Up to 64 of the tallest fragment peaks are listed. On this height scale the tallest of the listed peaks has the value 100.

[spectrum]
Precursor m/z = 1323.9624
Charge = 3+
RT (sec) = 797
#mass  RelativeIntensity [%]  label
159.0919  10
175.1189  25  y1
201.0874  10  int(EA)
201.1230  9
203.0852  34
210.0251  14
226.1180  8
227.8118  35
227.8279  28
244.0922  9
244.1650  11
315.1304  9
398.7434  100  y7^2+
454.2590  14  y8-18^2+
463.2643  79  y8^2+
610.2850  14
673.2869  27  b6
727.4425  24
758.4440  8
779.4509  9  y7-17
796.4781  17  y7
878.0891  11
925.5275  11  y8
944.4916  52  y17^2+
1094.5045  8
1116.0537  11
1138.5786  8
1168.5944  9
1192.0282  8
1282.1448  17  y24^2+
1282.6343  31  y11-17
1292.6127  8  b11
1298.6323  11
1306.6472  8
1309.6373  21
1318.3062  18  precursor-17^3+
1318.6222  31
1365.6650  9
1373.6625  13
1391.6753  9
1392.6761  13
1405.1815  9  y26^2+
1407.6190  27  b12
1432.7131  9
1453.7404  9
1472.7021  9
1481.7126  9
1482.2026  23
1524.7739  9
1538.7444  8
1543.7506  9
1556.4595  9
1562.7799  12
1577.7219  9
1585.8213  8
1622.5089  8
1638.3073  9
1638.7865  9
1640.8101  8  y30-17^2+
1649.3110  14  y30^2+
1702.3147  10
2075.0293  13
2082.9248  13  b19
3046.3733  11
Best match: TREGNDLVFEMDEAGVFGDTALVFGQMDEPPGTRLR, 60% / anything else, 40%

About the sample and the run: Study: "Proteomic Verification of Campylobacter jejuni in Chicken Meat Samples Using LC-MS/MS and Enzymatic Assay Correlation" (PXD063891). Sample conditions: material: bacterial colonies isolated from retail chicken meat; medium: selective agar, microaerobic, 37 °C; extract: whole-cell lysate, in-gel trypsin digest. Proteolysis: trypsin. Note that the instrument was Orbitrap Exploris 240.